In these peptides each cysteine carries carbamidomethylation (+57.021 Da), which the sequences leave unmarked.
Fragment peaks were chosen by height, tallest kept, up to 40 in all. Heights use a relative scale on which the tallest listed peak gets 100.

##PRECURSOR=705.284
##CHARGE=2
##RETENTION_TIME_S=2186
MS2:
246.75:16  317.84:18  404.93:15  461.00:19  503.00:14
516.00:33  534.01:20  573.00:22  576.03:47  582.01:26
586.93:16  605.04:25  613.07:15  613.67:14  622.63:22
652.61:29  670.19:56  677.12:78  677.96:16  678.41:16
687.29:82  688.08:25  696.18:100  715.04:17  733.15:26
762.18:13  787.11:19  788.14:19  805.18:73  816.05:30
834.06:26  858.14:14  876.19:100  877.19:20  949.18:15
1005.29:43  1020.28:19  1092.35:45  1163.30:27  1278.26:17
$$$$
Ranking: {"MDASEAQTDAHSF": 0.99}
Mods: none; Molecular formula: C57H84N16O24S; Calculated monoisotopic mass: 1408.5565 Da; Explained intensity: 72%; Cleavages seen: 11 of 12; Precursor neutral mass: 1408.553 Da; Termini: one end was not made by the enzyme; Order taken from the database: H11-S12
Assignments: 317.84 b3; 404.93 b4; 461.00 y4; 503.00 y9++; 516.00 b5-H2O; 534.01 b5; 576.03 y5; 582.01 y11++; 605.04 b6; 622.63 b12++; 677.12 y6; 677.96 y6 isotope; 696.18 prec-H2O++; 715.04 b7-H2O; 733.15 b7; 787.11 y7-H2O; 805.18 y7; 834.06 b8; 858.14 y8-H2O; 876.19 y8; 877.19 y8 isotope; 949.18 b9; 1005.29 y9; 1020.28 b10; 1092.35 y10; 1163.30 y11; 1278.26 y12

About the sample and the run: Derived from Rhizobium cf. leguminosarum. Conditions of this sample: material: whole cell lysate; treatment: sulfoquinovose. The proteins underwent trypsin digestion. Measured on LTQ Orbitrap Elite (CID). Fragment m/z values are accurate only to about 0.5.